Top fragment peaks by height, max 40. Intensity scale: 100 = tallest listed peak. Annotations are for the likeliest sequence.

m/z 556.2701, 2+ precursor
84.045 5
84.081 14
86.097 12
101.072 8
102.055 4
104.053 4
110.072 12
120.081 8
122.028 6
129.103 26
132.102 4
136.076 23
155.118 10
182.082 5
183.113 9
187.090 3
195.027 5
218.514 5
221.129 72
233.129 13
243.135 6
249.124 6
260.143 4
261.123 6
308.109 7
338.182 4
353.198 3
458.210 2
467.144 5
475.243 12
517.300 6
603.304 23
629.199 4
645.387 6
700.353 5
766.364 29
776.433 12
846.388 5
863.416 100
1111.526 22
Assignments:
y1 182.082
y2 338.182
y3 475.243
y4 603.304
y5 766.364
y6 863.416
b2 249.124
y3-NH3 458.210
y6-NH3 846.388
a2 221.129
internal-PY-CO 233.129
internal-PY 261.123
Q-NH3 immonium 84.045
Q immonium 101.072
H immonium 110.072
F immonium 120.081
Y immonium 136.076
ID: TFPYQHRY
Confidence in the match: secure, 99%
Mods: none; Formula: C53H70N14O13; Theoretical neutral mass: 1110.5247 Da; Bonds covered: 6 of 7; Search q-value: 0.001; Organism: Homo sapiens; Neutral mass: 1110.526 Da; Residues whose order the peaks leave open: T1-F2

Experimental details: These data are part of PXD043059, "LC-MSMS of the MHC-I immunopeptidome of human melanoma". Species sampled: Homo sapiens. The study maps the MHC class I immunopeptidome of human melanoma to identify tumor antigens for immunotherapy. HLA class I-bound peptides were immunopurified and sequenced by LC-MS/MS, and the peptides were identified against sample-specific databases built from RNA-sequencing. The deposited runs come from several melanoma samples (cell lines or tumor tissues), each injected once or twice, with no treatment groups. Recorded for this sample: extract: MHC class I immunoprecipitated peptides. The peptides under study were measured in the absence of a protease digestion step. The instrument used was orbitrap.